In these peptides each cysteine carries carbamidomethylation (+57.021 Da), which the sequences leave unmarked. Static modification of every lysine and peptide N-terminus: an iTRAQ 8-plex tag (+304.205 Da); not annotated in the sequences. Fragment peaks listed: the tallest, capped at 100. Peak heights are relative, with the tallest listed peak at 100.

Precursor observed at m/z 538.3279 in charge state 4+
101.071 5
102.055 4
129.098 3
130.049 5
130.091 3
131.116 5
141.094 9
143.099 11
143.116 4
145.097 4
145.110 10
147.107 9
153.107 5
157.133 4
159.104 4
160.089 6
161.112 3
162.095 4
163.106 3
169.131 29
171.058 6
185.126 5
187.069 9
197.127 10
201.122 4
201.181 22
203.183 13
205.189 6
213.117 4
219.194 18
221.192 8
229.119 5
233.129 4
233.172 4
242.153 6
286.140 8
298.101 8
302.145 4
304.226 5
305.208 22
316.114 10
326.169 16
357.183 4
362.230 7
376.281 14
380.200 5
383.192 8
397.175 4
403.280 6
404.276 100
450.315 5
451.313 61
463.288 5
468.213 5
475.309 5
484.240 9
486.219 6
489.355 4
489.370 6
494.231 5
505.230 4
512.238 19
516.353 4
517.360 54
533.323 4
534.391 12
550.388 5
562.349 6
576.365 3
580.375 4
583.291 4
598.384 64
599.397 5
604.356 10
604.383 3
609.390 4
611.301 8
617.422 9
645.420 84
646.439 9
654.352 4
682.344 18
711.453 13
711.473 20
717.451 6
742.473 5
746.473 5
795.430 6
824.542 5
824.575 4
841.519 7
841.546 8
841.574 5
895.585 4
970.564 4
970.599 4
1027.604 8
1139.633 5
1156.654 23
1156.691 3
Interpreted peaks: y1 at 451.313, y2 at 598.384, y3 at 711.473, y4 at 824.542, y5 at 895.585, y7(2+) at 562.349, b1 at 404.276, b2 at 517.360, b3 at 645.420, b4 at 742.473, b5 at 841.546, b6 at 970.599, b7 at 1027.604, b8 at 1156.654, y2-H2O at 580.375, b8-NH3 at 1139.633, a1 at 376.281, a2 at 489.370, a3 at 617.422, int AI-CO at 157.133, int PV-CO at 169.131, int AI at 185.126, int EG at 187.069, int PV at 197.127, int VE-CO at 201.122, int VE at 229.119, int VEG at 286.140, int EGE-H2O at 298.101, int EGE at 316.114, int PVE at 326.169, int PVEG at 383.192, int PVEGEV at 611.301, Q immonium at 101.071, E immonium at 102.055
Proposed peptides: {"VLQPVEGEVAILFK": "high, 99%"}
Modifications: only the fixed ones; Calculated mass: 2149.2972 Da; Cleavages seen: 13 of 13; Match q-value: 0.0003; Protein match: CD166 antigen (Alcam, Q61490); Residues the ladder does not order: none

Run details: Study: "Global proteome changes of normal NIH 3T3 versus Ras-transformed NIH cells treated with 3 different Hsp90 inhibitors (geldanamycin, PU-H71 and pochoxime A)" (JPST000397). The sample analysed here came from Mus musculus. The sample: material: cultured fibroblast cells; time: 24 h treatment; medium: DMEM with 10% fetal bovine serum; mixed in run: normal NIH-3T3 and Ras-transformed NIH-3T3 cells treated with vehicle (DMSO), geldanamycin, PU-H71 or pochoxime A. The peptides result from digestion with trypsin. Note that the instrument was TripleTOF 5600.